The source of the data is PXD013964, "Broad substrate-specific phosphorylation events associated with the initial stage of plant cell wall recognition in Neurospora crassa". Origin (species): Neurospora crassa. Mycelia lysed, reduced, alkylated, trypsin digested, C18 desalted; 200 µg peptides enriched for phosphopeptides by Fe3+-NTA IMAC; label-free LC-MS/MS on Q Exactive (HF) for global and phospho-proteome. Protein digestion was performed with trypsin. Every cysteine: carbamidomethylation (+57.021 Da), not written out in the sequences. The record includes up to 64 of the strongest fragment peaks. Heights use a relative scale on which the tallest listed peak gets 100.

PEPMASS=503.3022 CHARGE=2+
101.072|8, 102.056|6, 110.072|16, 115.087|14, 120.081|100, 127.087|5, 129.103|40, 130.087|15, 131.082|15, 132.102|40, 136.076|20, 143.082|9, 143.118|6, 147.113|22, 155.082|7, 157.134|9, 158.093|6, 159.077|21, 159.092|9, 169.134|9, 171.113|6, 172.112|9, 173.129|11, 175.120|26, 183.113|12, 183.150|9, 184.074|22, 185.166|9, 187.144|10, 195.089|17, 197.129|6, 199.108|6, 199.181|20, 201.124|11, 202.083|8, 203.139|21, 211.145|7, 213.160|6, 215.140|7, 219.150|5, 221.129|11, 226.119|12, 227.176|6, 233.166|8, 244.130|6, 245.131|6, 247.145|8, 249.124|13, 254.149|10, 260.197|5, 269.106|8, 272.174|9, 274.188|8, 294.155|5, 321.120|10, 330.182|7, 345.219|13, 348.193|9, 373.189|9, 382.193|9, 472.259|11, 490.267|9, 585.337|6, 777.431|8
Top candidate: AATFVILSAL (confidence 99%)
Modified residues: none; Elemental formula: C48H80N10O13; Mass error: -0.8 ppm; Cleavages seen: 5 of 9; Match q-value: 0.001; Protein match: Eukaryotic translation initiation factor 3 subunit A (eif3a, Q7RWT1); Protein positions: 340-349; Species: Neurospora crassa; Measured neutral mass: 1004.590 Da; Cleavage: one end was not made by the enzyme
Fragment annotation:
* 115.087 = a2
* 120.081 = imm F
* 132.102 = y1
* 143.082 = b2
* 203.139 = y2
* 226.119 = b3-H2O
* 244.130 = b3
* 330.182 = int TFV-H2O
* 348.193 = int TFV
* 373.189 = b4-H2O
* 472.259 = b5-H2O
* 490.267 = b5
* 585.337 = b6-H2O